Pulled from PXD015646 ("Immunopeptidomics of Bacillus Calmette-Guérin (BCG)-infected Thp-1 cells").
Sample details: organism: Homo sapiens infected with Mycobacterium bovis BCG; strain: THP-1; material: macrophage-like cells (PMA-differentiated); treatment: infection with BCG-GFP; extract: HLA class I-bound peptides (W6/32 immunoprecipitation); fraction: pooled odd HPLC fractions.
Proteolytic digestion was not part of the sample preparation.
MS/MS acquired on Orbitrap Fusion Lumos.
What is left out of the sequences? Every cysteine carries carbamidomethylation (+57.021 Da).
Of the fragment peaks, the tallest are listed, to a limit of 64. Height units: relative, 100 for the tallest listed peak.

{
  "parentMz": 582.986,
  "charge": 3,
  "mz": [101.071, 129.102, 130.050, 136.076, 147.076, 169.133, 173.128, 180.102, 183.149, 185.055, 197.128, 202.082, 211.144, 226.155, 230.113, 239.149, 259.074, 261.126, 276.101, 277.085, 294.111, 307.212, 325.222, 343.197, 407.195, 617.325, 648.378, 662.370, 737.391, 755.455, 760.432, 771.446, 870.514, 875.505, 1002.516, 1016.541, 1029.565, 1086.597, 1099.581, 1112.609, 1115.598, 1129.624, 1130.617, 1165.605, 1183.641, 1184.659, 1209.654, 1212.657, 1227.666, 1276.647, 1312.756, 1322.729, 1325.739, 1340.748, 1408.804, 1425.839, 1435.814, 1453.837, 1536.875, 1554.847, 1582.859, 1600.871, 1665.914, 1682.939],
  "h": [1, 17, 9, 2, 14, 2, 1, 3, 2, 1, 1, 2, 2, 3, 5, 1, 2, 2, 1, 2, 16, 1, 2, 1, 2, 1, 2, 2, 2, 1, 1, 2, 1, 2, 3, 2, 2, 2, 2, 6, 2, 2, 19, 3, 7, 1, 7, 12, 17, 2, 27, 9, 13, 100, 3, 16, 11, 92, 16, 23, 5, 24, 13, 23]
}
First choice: KPVSKMRMATPLLM(ox)Q (0.99)
Mods: oxidation on M14
Elemental formula: C75H135N21O20S3
Calculated monoisotopic mass: 1745.9354 Da
Intensity explained: 77%
Backbone bonds with an ion: 8 of 14
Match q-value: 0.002
Source protein: HLA class II histocompatibility antigen gamma chain (CD74, P04233)
Location: 102-116
Observed mass: 1745.936 Da
Order taken from the database: K1-P2, S4-A9
Interpreted peaks: 1340.748 = b12+ | 1453.837 = b13+ | 1312.756 = a12+ | 1600.871 = b14+ | 1554.847 = y14-CH4SO+ | 1130.617 = b10+ | 1227.666 = b11+ | 1425.839 = a13+ | 1536.875 = b14-CH4SO+ | 294.111 = y2+ | 147.076 = y1+ | 1435.814 = b13-H2O+ | 130.050 = y1-NH3+ | 1322.729 = b12-H2O+ | 1209.654 = b11-H2O+ | 1112.609 = b10-H2O+ | 1582.859 = b14-H2O+ | 230.113 = y2-CH4SO+ | 226.155 = b2+ | 261.126 = int. LM(ox) | 1029.565 = b9+ | 325.222 = b3+ | 662.370 = b12-NH3++ | 277.085 = y2-NH3+ | 407.195 = y3+ | 211.144 = int. PL | 183.149 = int. PL-CO | 169.133 = int. PV-CO | 276.101 = y2-H2O+ | 307.212 = b3-H2O+ | 617.325 = y5+ | 101.071 = imm. Q | 197.128 = int. PV | 343.197 = y3-CH4SO+